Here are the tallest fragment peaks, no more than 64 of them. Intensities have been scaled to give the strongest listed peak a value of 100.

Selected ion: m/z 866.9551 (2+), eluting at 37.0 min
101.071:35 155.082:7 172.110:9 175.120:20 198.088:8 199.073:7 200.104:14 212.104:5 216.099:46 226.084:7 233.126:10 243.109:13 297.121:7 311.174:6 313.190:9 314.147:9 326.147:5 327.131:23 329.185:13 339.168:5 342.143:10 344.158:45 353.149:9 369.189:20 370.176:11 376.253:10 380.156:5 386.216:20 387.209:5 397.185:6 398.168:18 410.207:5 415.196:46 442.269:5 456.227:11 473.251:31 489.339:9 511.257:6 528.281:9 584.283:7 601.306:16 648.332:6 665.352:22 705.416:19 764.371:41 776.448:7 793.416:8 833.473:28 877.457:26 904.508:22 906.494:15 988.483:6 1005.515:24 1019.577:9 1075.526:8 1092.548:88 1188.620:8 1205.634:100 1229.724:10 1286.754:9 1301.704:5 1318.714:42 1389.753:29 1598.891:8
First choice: [Acetyl]-MLQIHQHPVAVDFR
Probability: 0.90
Chemical formula: C78H121N23O20S
Explained intensity: 31%
Cleavages seen: 5 of 13
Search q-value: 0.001
Protein: Isoform 2 of N-acetyltransferase ESCO1 (Esco1, Q69Z69-2)
Taxon: Mus musculus
Neutral mass: 1731.896 Da
Residues the ladder does not order: M1-Q3, H7-F13
Explained peaks: {"175.120": "y_1+", "1205.634": "y_10+", "1318.714": "y_11+", "415.196": "b_3+", "528.281": "b_4+", "665.352": "b_5+", "793.416": "b_6+", "1188.620": "y_10-NH3+", "1301.704": "y_11-NH3+", "397.185": "b_3-H2O+", "398.168": "b_3-NH3+", "511.257": "b_4-NH3+", "648.332": "b_5-NH3+", "387.209": "a_3+", "101.071": "immonium Q"}
Likely co-fragmented peptide: [TMTpro]-AISEAGAPPGSAGPLLLQPQQHR/3 at m/z 867.15, with b_2+ 489.339, b_4+ 705.416, b_6+ 833.473, y_7+ 906.494, y_10+ 1229.724, y_11+ 1286.754, y_15+ 1598.891

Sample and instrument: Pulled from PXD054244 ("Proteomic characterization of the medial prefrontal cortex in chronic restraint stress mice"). The sample was prepared from Mus musculus. Recorded for this sample: material: medial prefrontal cortex. For digestion, trypsin was used. For these measurements the instrument was Orbitrap Fusion Lumos.